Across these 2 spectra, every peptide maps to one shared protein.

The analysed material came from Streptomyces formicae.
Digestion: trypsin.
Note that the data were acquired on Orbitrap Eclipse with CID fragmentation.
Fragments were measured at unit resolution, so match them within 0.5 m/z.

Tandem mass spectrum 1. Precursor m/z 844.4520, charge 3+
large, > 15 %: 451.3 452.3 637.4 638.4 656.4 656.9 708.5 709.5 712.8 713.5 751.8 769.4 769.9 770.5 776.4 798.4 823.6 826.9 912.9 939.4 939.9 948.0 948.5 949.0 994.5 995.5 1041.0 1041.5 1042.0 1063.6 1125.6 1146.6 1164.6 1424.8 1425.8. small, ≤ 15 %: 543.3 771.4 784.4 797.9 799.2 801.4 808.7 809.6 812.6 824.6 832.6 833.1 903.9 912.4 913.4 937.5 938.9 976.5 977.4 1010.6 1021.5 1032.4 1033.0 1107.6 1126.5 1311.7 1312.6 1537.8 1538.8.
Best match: [TMTpro]-LQTESFDWLLGNDAWK[TMTpro] [almost certain, 99%]
Annotated peaks: 451.3: y1, 637.4: y2, 708.5: y3, 823.6: y4, 937.5: y5, 994.5: y6, 1107.6: y7, 776.4: b4, 1010.6: b6, 1125.6: b7, 1311.7: b8, 656.4: b8^2, 1424.8: b9, 712.8: b9^2, 1537.8: b10, 769.4: b10^2, 798.4: b11^2, 912.4: b13^2, 948.0: b14^2, 1041.5: b15^2, 452.3: y1 isotope, 638.4: y2 isotope, 709.5: y3 isotope, 824.6: y4 isotope, 995.5: y6 isotope, 1126.5: b7 isotope, 1538.8: b10 isotope

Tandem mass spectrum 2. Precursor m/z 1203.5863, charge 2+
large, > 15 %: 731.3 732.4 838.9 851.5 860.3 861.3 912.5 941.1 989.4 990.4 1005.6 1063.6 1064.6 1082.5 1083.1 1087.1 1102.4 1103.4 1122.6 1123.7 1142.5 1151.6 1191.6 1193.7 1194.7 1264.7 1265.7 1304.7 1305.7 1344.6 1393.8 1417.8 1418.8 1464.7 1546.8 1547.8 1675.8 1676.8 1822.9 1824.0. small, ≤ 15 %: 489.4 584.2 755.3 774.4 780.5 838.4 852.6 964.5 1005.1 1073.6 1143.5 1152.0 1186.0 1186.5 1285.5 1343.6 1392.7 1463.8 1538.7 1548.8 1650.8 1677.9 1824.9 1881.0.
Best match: [TMTpro]-ALGWTTEQILEEFGEYES [almost certain, 99%]
Annotated peaks: 584.2: y5, 731.3: y6, 860.3: y7, 989.4: y8, 1102.4: y9, 1343.6: y11, 489.4: b2, 732.4: b4, 1063.6: b7, 1191.6: b8, 1304.7: b9, 1417.8: b10, 1546.8: b11, 1675.8: b12, 1822.9: b13, 990.4: y8 isotope, 1064.6: b7 isotope

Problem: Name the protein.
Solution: DNA-directed RNA polymerase subunit beta (rpoB, A0A291QE99).

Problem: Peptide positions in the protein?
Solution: LQTESFDWLLGNDAWK (40-55), ALGWTTEQILEEFGEYES (228-245).

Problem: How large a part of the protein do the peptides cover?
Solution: 3% of the protein: 34 of 1161 residues.